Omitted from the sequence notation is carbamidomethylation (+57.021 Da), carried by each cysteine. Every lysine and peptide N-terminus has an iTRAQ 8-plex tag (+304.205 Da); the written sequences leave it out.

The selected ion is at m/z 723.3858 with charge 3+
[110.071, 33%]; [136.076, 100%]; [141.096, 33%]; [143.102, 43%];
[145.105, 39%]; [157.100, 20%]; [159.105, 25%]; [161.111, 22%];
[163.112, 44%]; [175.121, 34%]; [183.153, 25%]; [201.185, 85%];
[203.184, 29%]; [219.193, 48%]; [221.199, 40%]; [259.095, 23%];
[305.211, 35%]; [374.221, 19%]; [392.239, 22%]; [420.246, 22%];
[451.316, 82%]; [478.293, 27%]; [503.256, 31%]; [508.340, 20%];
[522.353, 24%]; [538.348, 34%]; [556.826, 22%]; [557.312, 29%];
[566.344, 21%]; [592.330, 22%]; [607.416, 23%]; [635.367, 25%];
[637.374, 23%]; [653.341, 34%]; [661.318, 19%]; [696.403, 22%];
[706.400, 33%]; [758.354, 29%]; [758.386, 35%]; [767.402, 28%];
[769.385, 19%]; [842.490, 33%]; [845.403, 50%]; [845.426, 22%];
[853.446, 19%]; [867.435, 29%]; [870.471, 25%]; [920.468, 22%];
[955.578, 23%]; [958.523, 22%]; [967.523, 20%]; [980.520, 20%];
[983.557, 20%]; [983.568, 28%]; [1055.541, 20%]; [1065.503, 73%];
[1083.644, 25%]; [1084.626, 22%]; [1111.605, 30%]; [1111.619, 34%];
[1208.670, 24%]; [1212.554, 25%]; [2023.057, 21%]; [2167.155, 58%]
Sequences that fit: {"SSGVAEDDFVSYVGK": "almost certain, 99%"}
Modified residues: only the fixed ones; Precursor error: +4.5 ppm; Matched intensity: 27%; Measured neutral mass: 2167.136 Da; Residues the ladder does not order: G3-V4, E6-D8, V10-Y12
Ions assigned: 136.076 = Imm-Y | 451.316 = y1 | 1065.503 = b8 | 305.211 = intact tag | 758.386 = y11-H2O++ | 706.400 = b5 | 767.402 = y11++ | 635.367 = b4 | 1212.554 = b9 | 607.416 = y3 | 420.246 = y5-H2O++ | 845.426 = y13++ | 392.239 = b1 | 508.340 = y2
Another precursor seems to contribute: DRFFLQPLSPSEAAQR, 3+, precursor 722.72. Ions: 870.471 = b4 | 983.557 = b5 | 1055.541 = y10 | 1111.619 = b6 | 1208.670 = b7

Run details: This one is from Arachis hypogaea. Sample conditions: run type: fraction series; material: shell; extract: high-pH reversed-phase peptide fraction; itraq channels: mixed treatment conditions. The proteins underwent trypsin digestion. Spectrometer: TripleTOF 5600.